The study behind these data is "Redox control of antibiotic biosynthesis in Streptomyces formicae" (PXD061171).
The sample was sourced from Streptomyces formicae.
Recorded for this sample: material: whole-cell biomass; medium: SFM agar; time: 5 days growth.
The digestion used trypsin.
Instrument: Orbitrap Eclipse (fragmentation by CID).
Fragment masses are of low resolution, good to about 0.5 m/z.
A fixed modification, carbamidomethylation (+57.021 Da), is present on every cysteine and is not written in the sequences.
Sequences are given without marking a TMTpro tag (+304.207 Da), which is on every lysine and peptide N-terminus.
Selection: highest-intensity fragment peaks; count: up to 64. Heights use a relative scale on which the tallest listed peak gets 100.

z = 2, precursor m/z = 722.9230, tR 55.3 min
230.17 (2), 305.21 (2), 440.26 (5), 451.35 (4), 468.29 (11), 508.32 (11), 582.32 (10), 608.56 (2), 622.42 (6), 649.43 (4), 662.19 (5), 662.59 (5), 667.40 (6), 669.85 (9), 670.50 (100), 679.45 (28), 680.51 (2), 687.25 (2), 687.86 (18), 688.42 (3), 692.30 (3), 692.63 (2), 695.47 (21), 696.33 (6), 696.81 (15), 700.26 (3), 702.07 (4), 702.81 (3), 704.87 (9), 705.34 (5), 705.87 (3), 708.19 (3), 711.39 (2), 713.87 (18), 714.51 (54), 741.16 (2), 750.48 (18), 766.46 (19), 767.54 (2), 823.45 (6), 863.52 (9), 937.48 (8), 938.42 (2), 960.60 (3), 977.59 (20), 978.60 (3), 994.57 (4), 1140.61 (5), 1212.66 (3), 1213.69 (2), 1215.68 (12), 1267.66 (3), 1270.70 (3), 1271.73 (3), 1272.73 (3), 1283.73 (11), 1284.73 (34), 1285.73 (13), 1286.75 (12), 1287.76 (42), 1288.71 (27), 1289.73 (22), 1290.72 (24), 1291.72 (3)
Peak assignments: 679.45 (y4); 695.47 (b3); 977.59 (y7); 766.46 (b4); 750.48 (y5); 713.87 (parent-H2O^2+); 508.32 (y2); 468.29 (b1); 582.32 (b2); 863.52 (y6); 937.48 (b6); 696.33 (b3 13C); 622.42 (y3); 823.45 (b5); 667.40 (a3); 440.26 (a1); 451.35 (y1); 994.57 (b7); 960.60 (y7-NH3); 978.60 (y7 13C); 767.54 (b4 13C); 938.42 (b6 13C); 680.51 (y4 13C)
Sequence: YNLAGNGK, 0.99
Molecular formula: C52[13C]14H107N13[15N]4O18
Matched intensity: 31%
Bond coverage: 7 of 7
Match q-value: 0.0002
Measured neutral mass: 1443.831 Da
Residues the ladder does not order: none